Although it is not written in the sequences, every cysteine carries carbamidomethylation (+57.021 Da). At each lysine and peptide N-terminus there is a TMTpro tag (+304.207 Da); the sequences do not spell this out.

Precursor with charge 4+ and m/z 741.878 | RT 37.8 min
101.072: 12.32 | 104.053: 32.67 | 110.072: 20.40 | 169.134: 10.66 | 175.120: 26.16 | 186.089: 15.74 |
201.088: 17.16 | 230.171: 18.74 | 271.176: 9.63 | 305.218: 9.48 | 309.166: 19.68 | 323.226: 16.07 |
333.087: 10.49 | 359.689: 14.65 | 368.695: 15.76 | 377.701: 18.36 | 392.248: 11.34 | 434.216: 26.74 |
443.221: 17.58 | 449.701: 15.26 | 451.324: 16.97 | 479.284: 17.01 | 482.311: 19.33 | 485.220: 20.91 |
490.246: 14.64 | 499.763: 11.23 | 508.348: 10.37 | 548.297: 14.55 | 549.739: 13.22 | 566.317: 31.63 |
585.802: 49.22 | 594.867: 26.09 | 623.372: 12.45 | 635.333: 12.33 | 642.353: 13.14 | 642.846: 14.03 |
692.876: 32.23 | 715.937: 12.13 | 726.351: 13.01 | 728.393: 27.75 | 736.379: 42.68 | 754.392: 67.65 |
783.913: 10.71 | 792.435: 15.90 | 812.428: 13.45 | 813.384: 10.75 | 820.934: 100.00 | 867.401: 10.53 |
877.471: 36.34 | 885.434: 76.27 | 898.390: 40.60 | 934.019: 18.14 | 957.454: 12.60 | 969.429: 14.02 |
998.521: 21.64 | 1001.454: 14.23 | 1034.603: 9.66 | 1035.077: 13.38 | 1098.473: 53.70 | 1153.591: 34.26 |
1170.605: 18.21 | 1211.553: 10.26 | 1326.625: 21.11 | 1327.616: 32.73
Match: SSSCGDAELLGQATLPVGSPSRPMSR
ID confidence: high, 99%
PTMs: only the fixed ones
Elemental formula: C116[13C]7H207N35[15N]2O43S2
Share of listed intensity explained: 53%
Bonds covered: 16 of 25
Organism: Mus musculus
Observed mass: 2963.483 Da
Order not fixed by the main ion series: G5-D6, P16-R22, P23-S25
Identified fragments: 101.072 (imm. Q) | 104.053 (imm. M) | 175.120 (y1+) | 186.089 (internal GQ) | 201.088 (internal AE) | 305.218 (whole tag) | 333.087 (internal CGD) | 392.248 (b1+) | 479.284 (b2+) | 490.246 (y4+) | 548.297 (b3-H2O+) | 566.317 (b3+) | 585.802 (y11++) | 642.353 (y12++) | 692.876 (y13++) | 726.351 (b4+) | 728.393 (y14++) | 783.913 (y15-NH3++) | 792.435 (y15++) | 812.428 (y7-H2O+) | 820.934 (y16++) | 877.471 (y17++) | 898.390 (b6+) | 934.019 (y18++) | 957.454 (y9-NH3+) | 969.429 (b7+) | 998.521 (y19++) | 1098.473 (b8+) | 1153.591 (y11-NH3+) | 1170.605 (y11+) | 1211.553 (b9+)

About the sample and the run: The sample was prepared from Mus musculus. Chronic restraint stress was used to model depression in mice, and proteins of the medial prefrontal cortex were compared between stressed and control mice by TMT-labelled quantitative proteomics. Differential proteins were analysed for functional enrichment, pointing to synaptic function, autophagy and Wnt2b/beta-catenin signalling. Peptides were produced with trypsin as the protease. These spectra were measured on Orbitrap Fusion Lumos.